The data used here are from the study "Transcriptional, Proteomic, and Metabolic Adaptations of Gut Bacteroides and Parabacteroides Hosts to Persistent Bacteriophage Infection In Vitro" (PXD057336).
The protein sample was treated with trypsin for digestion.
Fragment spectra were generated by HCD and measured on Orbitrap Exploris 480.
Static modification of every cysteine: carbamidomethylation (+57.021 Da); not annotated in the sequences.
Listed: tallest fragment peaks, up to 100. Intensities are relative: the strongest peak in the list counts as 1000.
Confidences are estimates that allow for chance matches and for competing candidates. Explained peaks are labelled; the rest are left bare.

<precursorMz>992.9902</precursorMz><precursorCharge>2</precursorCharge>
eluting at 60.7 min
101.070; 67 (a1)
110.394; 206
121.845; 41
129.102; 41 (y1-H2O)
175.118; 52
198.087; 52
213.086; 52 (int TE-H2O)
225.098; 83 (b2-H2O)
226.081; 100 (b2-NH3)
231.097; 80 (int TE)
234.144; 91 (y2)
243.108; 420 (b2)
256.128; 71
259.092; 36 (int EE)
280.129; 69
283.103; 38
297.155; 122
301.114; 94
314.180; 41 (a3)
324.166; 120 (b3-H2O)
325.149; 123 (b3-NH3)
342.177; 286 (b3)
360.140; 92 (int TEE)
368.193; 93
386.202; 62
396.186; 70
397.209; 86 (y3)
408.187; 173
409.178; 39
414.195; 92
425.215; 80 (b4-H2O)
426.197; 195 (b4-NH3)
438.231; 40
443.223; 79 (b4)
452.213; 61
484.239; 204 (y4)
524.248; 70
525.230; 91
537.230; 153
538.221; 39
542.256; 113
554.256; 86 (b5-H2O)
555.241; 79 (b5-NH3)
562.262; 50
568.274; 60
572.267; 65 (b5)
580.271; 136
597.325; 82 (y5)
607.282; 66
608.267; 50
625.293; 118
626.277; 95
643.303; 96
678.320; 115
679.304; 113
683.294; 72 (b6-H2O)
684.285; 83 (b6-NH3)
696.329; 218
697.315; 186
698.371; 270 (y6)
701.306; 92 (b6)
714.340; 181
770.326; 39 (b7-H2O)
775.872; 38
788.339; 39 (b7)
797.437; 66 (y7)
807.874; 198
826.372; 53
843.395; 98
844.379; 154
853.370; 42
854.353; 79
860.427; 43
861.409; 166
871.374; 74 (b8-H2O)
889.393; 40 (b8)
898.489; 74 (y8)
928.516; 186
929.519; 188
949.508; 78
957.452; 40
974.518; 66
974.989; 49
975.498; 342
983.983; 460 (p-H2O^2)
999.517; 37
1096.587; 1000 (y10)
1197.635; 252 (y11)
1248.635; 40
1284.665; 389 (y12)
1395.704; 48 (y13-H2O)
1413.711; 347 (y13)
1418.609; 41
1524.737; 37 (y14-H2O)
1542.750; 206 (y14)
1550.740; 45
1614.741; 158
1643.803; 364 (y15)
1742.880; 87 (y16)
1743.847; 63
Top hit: QNVTEESTPTTVTLSYSK (confidence 99%)
Modifications: none
Calculated monoisotopic mass: 1983.9637 Da
Precursor error: +1.1 ppm
Intensity explained: 55%
Bonds covered: 14 of 17
Species: Bacteroides intestinalis
Neutral mass: 1983.966 Da
Order not fixed by the main ion series: Q1-N2, P9-T10, S17-K18